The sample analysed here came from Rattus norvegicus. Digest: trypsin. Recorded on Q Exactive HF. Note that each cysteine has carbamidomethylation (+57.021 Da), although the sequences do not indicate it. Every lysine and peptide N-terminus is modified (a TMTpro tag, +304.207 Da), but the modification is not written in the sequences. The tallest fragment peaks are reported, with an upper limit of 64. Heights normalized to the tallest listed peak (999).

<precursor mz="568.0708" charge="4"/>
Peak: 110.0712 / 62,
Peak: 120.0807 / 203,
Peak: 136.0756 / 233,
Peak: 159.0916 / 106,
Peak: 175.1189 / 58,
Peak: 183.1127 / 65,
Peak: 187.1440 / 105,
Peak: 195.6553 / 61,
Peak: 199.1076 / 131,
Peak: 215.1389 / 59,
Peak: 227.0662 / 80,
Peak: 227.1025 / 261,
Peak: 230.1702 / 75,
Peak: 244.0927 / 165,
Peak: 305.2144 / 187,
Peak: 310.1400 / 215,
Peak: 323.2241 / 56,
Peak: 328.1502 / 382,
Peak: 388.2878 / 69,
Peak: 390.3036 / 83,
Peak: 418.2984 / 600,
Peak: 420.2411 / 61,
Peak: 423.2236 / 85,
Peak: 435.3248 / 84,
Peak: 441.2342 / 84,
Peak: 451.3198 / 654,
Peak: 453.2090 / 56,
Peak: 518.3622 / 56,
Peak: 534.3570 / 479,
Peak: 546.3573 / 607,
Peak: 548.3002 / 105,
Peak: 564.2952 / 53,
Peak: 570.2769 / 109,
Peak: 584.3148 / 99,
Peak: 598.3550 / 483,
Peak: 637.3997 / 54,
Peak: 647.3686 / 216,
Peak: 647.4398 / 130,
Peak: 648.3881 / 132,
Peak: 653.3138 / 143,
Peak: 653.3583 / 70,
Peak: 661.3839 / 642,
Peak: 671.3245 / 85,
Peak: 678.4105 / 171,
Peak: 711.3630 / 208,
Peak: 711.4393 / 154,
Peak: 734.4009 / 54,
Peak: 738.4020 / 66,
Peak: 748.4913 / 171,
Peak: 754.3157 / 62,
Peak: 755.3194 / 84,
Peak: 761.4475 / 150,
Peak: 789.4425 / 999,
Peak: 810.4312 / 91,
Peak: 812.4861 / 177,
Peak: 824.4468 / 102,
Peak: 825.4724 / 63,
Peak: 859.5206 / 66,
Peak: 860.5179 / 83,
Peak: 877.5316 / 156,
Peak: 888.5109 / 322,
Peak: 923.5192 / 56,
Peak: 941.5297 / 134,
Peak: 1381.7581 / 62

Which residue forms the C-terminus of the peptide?
The residue is lysine (K).

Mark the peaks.
451.3198 is y1+ +K, 598.3550 is y2+ +M(+15.99), 711.4393 is y3+ +L, 812.4861 is y4+ +T, 941.5297 is y5+ +E, 1381.7581 is y9+, 418.2984 is b1+ +L, 546.3573 is b2+ +Q, 661.3839 is b3+ +D, 789.4425 is b4+ +Q, 888.5109 is b5+ +V, 534.3570 is y2-CH4SO+, 647.4398 is y3-CH4SO+, 748.4913 is y4-CH4SO+, 877.5316 is y5-CH4SO+, 923.5192 is y5-H2O+, 390.3036 is a1+, 518.3622 is a2+, 761.4475 is a4+, 860.5179 is a5+, 187.1440 is internal TI-CO, 199.1076 is internal PE-CO, 215.1389 is internal TI, 227.1025 is internal PE, 244.0927 is internal QD, 310.1400 is internal PET-H2O, 328.1502 is internal PET, 441.2342 is internal PETI, 570.2769 is internal PETIE, 671.3245 is internal PETIET, 305.2144 is tag ion

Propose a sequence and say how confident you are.
LQDQVPETIETLM(+15.99)K - secure, 99%

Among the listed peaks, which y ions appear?
y1, y2, y3, y4, y5 and y9.

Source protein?
Phospholipid-transporting ATPase (Atp8a1, A6JDA0), residues 648 to 661.